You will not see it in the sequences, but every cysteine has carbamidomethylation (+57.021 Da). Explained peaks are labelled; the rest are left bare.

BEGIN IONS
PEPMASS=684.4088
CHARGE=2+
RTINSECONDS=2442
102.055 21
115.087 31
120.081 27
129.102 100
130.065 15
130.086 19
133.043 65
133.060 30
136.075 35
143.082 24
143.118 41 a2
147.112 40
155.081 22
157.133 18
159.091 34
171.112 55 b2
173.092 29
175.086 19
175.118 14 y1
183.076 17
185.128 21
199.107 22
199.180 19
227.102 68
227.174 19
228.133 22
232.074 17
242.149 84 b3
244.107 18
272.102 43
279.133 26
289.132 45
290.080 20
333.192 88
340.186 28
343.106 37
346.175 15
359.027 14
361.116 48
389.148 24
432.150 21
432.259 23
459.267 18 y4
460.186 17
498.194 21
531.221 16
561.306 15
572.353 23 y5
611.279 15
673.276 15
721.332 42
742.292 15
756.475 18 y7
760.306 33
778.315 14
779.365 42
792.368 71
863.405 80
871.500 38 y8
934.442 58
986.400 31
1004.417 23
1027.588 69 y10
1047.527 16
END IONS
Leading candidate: AVAVGVDAIIVQGR
Probability: 90%
Calculated monoisotopic mass: 1366.7932 Da | Mass error: +7.2 ppm | Matched intensity: 17% | Bonds covered: 8 of 13 | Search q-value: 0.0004 | Observed mass: 1366.803 Da | Order not fixed by the main ion series: A1-V2, G5-V6, A8-I9, V11-G13

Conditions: Species sampled: Arabidopsis thaliana. Sample details: material: anthers; time: flower stage 12-15; genotype: wild type; extract: anti-FLAG immunoprecipitation. The protein sample was treated with trypsin for digestion. The measurements used LTQ as the mass spectrometer and HCD for fragmentation.